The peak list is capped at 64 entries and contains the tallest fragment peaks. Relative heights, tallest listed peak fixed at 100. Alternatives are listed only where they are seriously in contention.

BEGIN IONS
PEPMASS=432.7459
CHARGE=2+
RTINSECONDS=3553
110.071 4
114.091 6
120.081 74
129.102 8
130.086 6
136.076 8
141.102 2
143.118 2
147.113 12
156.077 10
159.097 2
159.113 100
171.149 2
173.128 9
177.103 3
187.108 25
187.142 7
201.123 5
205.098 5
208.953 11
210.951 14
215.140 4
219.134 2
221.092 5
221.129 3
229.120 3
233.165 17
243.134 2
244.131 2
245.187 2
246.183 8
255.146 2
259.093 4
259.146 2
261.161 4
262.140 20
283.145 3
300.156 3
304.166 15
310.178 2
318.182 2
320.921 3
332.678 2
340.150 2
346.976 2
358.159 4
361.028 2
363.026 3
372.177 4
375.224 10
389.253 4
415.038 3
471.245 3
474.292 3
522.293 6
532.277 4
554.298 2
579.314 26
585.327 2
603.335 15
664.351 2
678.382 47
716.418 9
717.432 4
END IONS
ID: SVVGFIDK [near certain]
Matched intensity: 67%
Cleavages seen: 6 of 7
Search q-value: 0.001
Cleavage: one end was not made by the enzyme
Order not shown by the fragments: S1-V2
Marked peaks: 159.11 a2; 120.08 imm. F; 678.38 y6; 579.31 y5; 187.11 b2; 262.14 y2; 233.17 int. FI-28; 304.17 int. VGF; 147.11 y1; 375.22 y3; 129.10 y1-18; 522.29 y4; 130.09 y1-17; 201.12 int. ID-28; 205.10 int. GF; 261.16 int. FI; 229.12 int. ID; 177.10 int. GF-28; 318.18 int. GFI; 244.13 y2-18

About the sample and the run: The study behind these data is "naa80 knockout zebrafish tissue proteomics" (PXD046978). Organism(s): Danio rerio. Conditions of this sample: material: gut; genotype: wild type. Proteolytic enzyme: trypsin. The spectra come from Orbitrap Exploris 480, and fragmentation was by HCD.